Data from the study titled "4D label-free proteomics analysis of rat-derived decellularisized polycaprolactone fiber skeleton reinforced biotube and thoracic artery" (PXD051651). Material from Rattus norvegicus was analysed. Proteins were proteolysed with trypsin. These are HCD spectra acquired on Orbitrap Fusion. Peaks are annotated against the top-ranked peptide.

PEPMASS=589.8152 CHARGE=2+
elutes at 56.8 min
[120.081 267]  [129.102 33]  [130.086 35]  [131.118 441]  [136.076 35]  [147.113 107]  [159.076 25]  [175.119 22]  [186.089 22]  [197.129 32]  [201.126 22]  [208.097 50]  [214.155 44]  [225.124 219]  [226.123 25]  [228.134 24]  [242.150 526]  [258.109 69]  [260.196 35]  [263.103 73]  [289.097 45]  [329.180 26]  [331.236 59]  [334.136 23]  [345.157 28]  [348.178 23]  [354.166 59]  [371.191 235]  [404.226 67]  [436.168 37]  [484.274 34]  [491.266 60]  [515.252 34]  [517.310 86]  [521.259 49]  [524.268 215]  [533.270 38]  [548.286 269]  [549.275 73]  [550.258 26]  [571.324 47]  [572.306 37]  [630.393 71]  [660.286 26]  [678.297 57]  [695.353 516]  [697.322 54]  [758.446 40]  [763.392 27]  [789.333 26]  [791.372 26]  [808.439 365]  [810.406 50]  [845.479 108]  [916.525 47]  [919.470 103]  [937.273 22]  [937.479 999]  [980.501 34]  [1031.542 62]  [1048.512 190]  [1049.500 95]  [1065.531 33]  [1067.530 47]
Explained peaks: 120.081 = imm F | 129.102 = y1-18 | 130.086 = y1-17 | 147.113 = y1 | 214.155 = a2 | 225.124 = b2-17 | 242.150 = b2 | 258.109 = int. QE | 260.196 = y2 | 289.097 = int. GC(+57.02)A | 331.236 = y3 | 345.157 = int. C(+57.02)AI | 348.178 = y6^2 | 354.166 = b3-17 | 371.191 = b3 | 484.274 = b4 | 491.266 = y4 | 524.268 = y9-18^2 | 533.270 = y9^2 | 548.286 = y5 | 695.353 = y6 | 808.439 = y7 | 919.470 = y8-18 | 937.479 = y8 | 1048.512 = y9-17 | 1065.531 = y9
Proposed sequence: LQELFGC(+57.02)AIK (confidence 99%)
PTMs: carbamidomethylation on C7
Chemical formula: C53H87N13O15S
Precursor mass error: -0.6 ppm
Explained intensity: 69%
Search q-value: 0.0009
Order taken from the database: none